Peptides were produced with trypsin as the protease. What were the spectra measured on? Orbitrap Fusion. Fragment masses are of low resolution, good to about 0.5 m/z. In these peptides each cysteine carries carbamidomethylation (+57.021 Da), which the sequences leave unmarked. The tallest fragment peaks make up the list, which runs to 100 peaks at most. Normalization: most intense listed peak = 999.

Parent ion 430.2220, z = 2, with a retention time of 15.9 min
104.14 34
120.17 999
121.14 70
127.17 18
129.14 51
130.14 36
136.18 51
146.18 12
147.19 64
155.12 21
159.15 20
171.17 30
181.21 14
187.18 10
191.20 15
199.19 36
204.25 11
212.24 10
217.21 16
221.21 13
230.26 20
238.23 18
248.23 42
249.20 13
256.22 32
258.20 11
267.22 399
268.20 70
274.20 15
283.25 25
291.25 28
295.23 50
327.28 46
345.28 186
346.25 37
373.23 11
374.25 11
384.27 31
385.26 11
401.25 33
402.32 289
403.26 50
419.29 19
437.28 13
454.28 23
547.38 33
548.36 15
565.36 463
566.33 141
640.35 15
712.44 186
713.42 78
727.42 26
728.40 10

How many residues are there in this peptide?
Length: 7 residues.

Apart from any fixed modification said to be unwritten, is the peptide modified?
No, none.

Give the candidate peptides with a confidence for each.
FFYGPTK (high, 99%)

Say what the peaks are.
147.19 [y1] | 248.23 [y2] | 345.28 [y3] | 402.32 [y4] | 565.36 [y5] | 283.25 [y5(2+)] | 712.44 [y6] | 295.23 [b2] | 713.42 [b6] | 129.14 [y1-H2O] | 230.26 [y2-H2O] | 327.28 [y3-H2O] | 384.27 [y4-H2O] | 547.38 [y5-H2O] | 267.22 [a2] | 136.18 [imm(Y)] | 403.26 [y4 isotope] | 566.33 [y5 isotope]

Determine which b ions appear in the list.
b2 and b6.

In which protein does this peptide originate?
Uncharacterized protein (Nmar_0334, A9A446), residues 116 to 122.

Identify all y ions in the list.
y1, y2, y3, y4, y5 and y6.

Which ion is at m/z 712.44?
The ion at m/z 712.44 is y6, corresponding to the last 6 residues (FYGPTK), charge 1+.